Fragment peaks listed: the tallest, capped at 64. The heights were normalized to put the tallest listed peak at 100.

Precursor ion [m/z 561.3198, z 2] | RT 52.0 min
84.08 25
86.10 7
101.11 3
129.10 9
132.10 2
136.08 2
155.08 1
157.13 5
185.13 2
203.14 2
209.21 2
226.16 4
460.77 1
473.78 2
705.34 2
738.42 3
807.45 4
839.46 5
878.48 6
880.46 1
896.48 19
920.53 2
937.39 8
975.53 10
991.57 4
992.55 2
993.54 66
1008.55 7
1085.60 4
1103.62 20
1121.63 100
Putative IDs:
1) KPGTSYRVTL	99%
Modified residues: none; Formula: C50H84N14O15; Mass error: +0.9 ppm; Backbone bonds with an ion: 5 of 9; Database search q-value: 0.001; Protein: Spondin-1 (SPON1, Q9HCB6); Position in protein: 73-82; Organism: Homo sapiens
Fragment assignments:
- 1121.63: p
- 993.54: y9
- 84.08: K-NH3 immonium
- 896.48: y8
- 975.53: y9-H2O
- 86.10: L/I immonium
- 878.48: y8-H2O
- 839.46: y7
- 226.16: b2
- 738.42: y6
- 101.11: a1
- 132.10: y1
- 136.08: Y immonium

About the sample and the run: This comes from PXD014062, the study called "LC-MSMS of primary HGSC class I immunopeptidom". Origin (species): Homo sapiens. No protease digestion was performed before the peptides were measured. The peptides were measured on Q Exactive HF.